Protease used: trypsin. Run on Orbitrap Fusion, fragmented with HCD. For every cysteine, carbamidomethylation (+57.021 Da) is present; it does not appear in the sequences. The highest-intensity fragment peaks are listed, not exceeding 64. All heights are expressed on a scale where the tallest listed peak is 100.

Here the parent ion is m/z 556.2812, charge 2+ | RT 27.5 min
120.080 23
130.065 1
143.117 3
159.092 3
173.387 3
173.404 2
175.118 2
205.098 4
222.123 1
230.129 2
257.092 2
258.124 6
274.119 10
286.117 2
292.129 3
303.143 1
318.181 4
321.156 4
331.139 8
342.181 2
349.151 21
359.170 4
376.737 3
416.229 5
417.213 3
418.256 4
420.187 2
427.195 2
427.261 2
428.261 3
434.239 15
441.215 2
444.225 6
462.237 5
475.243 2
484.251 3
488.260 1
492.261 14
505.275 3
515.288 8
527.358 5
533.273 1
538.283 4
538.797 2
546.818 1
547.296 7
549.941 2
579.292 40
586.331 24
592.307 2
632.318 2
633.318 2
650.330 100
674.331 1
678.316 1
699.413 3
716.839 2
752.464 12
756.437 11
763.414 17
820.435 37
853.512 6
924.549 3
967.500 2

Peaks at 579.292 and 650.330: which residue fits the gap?
The difference is 71.038, which corresponds to alanine (A), residue mass 71.037.

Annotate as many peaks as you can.
120.08  imm F
175.12  y1+
205.10  internal-FG
274.12  b3-H2O+
292.13  b3+
318.18  internal-FGI
321.16  a4+
331.14  b4-H2O+
349.15  b4+
428.26  y4-CH4SO+
434.24  a5+
444.23  b5-H2O+
462.24  b5+
484.25  y9++
492.26  y4+
505.28  a6+
533.27  b6+
579.29  y5+
586.33  y6-CH4SO+
632.32  y6-H2O+
650.33  y6+
699.41  y7-CH4SO+
756.44  y8-CH4SO+
763.41  y7+
820.44  y8+
967.50  y9+

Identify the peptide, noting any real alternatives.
{"GSFGIASGM(ox)LR": "near certain"}